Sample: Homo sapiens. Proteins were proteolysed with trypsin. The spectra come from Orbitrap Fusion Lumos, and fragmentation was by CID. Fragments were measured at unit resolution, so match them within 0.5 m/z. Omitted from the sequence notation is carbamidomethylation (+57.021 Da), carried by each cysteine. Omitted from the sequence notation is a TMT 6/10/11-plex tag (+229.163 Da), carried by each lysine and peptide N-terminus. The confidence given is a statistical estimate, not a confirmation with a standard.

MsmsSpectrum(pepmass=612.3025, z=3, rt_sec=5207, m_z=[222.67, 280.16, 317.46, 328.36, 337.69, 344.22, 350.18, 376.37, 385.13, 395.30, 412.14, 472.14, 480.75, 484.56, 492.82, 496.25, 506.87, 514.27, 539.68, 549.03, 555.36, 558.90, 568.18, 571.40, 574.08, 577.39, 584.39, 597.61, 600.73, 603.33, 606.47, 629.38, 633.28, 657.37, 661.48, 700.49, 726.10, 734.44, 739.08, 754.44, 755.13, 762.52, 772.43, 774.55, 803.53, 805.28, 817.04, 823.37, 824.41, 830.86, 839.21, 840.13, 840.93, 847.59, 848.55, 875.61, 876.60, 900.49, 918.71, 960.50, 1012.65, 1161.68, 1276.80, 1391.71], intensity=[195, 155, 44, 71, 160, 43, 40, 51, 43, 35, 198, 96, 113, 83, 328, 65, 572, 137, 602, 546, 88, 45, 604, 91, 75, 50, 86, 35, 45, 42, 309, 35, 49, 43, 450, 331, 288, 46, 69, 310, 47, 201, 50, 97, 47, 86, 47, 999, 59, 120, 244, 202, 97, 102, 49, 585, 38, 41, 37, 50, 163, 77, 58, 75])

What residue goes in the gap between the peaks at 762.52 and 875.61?
For a gap of 113.09, the match is leucine or isoleucine (L/I), with residue mass 113.08.

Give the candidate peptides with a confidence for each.
SLFGQLHPPDEGHGD
ID confidence: secure

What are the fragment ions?
385.13 -> y(4) | 514.27 -> y(5) | 629.38 -> y(6) | 823.37 -> y(8) | 412.14 -> y(8)^2+ | 960.50 -> y(9) | 480.75 -> y(9)^2+ | 577.39 -> b(3) | 762.52 -> b(5) | 875.61 -> b(6) | 1012.65 -> b(7) | 506.87 -> b(7)^2+ | 555.36 -> b(8)^2+ | 661.48 -> b(10)^2+ | 726.10 -> b(11)^2+ | 754.44 -> b(12)^2+ | 549.03 -> b(13)^3+ | 568.18 -> b(14)^3+ | 496.25 -> y(5)-H2O | 847.59 -> a(6) | 606.47 -> parent-H2O^3+ | 824.41 -> y(8) 13C | 876.60 -> b(6) 13C

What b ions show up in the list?
b3, b5, b6, b7, b8, b10, b11, b12, b13 and b14.